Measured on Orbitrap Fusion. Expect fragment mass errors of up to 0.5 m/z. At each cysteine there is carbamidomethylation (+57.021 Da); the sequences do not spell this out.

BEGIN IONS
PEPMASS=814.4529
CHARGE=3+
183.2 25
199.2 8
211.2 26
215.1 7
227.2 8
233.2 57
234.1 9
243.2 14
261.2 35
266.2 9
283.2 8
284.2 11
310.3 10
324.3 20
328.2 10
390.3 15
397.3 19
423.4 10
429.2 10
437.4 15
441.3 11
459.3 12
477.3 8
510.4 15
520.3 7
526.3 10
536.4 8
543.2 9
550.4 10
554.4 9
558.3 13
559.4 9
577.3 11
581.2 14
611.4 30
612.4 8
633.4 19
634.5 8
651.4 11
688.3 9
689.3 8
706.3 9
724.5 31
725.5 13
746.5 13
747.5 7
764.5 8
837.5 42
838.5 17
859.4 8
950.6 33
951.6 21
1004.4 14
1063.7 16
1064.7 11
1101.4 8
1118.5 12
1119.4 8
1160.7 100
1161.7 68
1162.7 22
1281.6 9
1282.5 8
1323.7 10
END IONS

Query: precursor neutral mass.
A neutral mass of 2440.337 Da follows from (m/z − 1.00728) × 3.

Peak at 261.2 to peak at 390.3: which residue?
For a gap of 129.1, the match is glutamate (E), with residue mass 129.0.

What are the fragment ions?
* 284.2 = y2 +EK(+8)
* 397.3 = y3 +L
* 199.2 = y3^2
* 510.4 = y4 +L
* 611.4 = y5 +T
* 724.5 = y6 +L
* 837.5 = y7 +L
* 950.6 = y8 +L
* 1063.7 = y9 +L
* 1160.7 = y10 +P
* 581.2 = y10^2
* 1323.7 = y11 +Y
* 261.2 = b2 +FL
* 390.3 = b3 +E
* 477.3 = b4 +S
* 1004.4 = b9
* 1118.5 = b10 +N
* 1281.6 = b11 +Y
* 746.5 = b13^2 +PL
* 266.2 = y2-H2O
* 243.2 = b2-H2O
* 459.3 = b4-H2O
* 558.3 = b5-H2O
* 1101.4 = b10-NH3
* 233.2 = a2
* 612.4 = y5+i
* 725.5 = y6+i
* 838.5 = y7+i
* 951.6 = y8+i
* 1064.7 = y9+i
* 1119.4 = b10+i
* 1161.7 = y10+i
* 1282.5 = b11+i

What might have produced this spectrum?
FLESVEGNQNYPLLLLTLLEK(+8) (99%)

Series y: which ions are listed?
y2, y3, y4, y5, y6, y7, y8, y9, y10 and y11.

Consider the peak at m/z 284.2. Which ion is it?
That peak, m/z 284.2, is y2: the last 2 residues (EK), charge 1+.

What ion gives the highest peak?
m/z 1160.7 = y10; the last 10 residues (PLLLLTLLEK), charge 1+.